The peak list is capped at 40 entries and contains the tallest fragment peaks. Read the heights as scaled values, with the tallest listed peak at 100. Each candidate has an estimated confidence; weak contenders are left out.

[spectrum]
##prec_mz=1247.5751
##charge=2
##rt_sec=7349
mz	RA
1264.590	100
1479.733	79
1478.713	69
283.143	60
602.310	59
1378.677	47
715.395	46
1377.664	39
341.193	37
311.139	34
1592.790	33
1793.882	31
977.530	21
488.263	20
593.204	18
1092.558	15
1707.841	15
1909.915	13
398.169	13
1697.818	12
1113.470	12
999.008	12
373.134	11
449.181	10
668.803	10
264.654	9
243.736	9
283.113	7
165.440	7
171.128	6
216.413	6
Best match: YFSSTDSDITLGDDYVLNFHGK, probability 99%
Mods: none
Molecular formula: C112H160N26O39
Precursor error: +0.8 ppm
Share of listed intensity explained: 69%
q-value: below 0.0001
From protein: Uncharacterized protein (Bd0498, Q6MQH0)
Stretches of unproven order: Y1-F2, S4-D6, S7-I9, G12-D13, Y15-V16, H20-K22
Fragment annotation:
341.193,y3
488.263,y4
602.310,y5
715.395,y6
977.530,y8
1092.558,y9
1264.590,y11
1377.664,y12
1478.713,y13
1793.882,y16
311.139,b2
398.169,b3
283.143,a2
1378.677,y12 isotope

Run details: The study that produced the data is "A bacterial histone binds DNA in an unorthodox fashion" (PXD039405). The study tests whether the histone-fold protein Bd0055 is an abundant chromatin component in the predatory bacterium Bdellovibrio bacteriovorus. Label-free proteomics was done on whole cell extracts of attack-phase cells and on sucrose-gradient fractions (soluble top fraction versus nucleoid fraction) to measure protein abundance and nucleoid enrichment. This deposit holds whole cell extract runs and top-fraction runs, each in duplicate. Experimental condition: organism: Bdellovibrio bacteriovorus; material: cells; extract: whole cell extract; method: Q Exactive, HCD, 120 min gradient. Protein digestion was performed with trypsin. The peptide ions were fragmented by HCD.